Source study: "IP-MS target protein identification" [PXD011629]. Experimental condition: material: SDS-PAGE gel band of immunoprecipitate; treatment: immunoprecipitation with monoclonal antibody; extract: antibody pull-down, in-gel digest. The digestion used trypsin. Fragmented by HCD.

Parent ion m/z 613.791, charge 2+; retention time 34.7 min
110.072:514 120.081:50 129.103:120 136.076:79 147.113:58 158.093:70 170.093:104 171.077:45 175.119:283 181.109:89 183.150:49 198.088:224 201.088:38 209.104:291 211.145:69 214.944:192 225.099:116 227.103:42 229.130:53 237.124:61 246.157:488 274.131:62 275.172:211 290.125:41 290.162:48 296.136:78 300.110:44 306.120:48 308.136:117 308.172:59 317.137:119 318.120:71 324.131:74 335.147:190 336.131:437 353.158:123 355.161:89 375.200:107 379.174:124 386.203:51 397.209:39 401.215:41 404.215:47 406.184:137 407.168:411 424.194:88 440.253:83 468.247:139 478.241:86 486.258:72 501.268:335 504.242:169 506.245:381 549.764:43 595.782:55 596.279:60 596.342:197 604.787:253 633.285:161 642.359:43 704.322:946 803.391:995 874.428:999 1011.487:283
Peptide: QSHAVAEEEAR, 99%
Modifications: none | Intensity explained: 72% | Protein match: MICOS complex subunit MIC60 (IMMT, Q16891) | Location: 554-564 | Order not shown by the fragments: none
What each peak is:
y8 874.428
y7 803.391
y6 704.322
imm(H) 110.072
y2 246.157
b3-NH3 336.131
b4-NH3 407.168
y9^2 506.245
internal HA 209.104
y1 175.119
y9 1011.487
prec-H2O^2 604.787
b2-H2O 198.088
b3-H2O 335.147
y4 504.242
y5 633.285
b4-H2O 406.184
b3 353.158
internal SH 225.099
y3 375.200
internal HA-CO 181.109
b4 424.194
internal SHA 296.136
y1-NH3 158.093
internal HAV 308.172
y2-NH3 229.130
y10^2 549.764
internal AE 201.088